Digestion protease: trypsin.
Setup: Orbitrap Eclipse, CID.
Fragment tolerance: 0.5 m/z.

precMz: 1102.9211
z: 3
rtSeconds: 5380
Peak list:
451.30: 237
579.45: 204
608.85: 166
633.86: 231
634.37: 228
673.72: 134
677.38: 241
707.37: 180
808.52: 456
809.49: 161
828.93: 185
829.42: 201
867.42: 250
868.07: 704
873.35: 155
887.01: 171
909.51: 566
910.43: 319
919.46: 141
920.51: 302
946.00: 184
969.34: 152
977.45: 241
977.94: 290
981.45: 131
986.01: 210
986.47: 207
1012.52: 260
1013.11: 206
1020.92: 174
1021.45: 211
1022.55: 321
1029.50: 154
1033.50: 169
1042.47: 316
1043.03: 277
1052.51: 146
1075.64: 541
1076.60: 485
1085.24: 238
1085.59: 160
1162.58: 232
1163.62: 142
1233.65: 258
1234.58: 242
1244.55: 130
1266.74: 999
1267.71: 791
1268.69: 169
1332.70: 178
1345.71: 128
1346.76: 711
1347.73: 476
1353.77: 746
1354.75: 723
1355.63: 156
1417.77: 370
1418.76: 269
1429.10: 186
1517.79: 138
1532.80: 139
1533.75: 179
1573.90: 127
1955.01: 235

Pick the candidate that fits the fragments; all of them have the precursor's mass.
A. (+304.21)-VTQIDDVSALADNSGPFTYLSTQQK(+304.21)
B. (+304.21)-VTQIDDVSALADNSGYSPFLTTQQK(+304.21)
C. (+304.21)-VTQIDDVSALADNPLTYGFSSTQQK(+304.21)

Option B.

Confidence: 0.99
Annotated peaks: [(451.30, "y1"), (579.45, "y2"), (633.86, "y8++"), (677.38, "y9++"), (707.37, "y3"), (808.52, "y4"), (809.49, "y4 isotope"), (867.42, "b14++"), (887.01, "b15-H2O++"), (909.51, "y5"), (910.43, "y5 isotope"), (977.94, "b16++"), (981.45, "y15++"), (1021.45, "b17++"), (1022.55, "y6"), (1075.64, "b7"), (1162.58, "b8"), (1163.62, "b8 isotope"), (1233.65, "b9"), (1234.58, "b9 isotope"), (1266.74, "y8"), (1267.71, "y8 isotope"), (1346.76, "b10"), (1347.73, "b10 isotope"), (1353.77, "y9"), (1354.75, "y9 isotope"), (1417.77, "b11"), (1418.76, "b11 isotope"), (1429.10, "b24++"), (1532.80, "b12"), (1573.90, "y11")]